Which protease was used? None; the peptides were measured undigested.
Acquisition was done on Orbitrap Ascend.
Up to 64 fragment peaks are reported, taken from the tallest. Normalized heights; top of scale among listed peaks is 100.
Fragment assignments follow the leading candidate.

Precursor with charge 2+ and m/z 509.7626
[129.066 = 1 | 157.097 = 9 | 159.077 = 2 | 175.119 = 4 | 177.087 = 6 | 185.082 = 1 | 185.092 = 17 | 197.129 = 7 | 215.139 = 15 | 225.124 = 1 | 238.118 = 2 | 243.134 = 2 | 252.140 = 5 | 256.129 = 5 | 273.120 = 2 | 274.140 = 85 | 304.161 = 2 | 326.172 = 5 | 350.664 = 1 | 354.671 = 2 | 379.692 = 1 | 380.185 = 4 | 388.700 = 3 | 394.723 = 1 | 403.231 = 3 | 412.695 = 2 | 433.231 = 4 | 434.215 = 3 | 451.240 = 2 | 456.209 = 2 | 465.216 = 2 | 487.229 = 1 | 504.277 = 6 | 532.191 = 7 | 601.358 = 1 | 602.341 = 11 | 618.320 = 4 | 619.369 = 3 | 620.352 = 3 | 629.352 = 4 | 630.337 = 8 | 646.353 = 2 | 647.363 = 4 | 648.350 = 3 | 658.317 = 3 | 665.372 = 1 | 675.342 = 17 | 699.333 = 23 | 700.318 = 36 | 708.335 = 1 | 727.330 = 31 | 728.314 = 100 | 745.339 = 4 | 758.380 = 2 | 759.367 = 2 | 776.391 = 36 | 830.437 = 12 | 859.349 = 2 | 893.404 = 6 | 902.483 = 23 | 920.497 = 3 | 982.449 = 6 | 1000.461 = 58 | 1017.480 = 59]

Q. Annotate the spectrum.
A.
175.12  y1
215.14  a2
225.12  b2-H2O
243.13  b2
304.16  y2
326.17  b3-H2O
379.69  y7-H2O^2+
380.19  y7-NH3^2+
388.70  y7^2+
403.23  y3
504.28  y4
618.32  y5
658.32  y6-NH3
675.34  y6
758.38  y7-H2O
759.37  y7-NH3
776.39  y7

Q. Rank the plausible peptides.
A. EITGNTVER
How sure: secure, 99%

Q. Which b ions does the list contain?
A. b2.

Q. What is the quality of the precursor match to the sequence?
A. Theory gives m/z 509.7618; the error is then +1.5 ppm.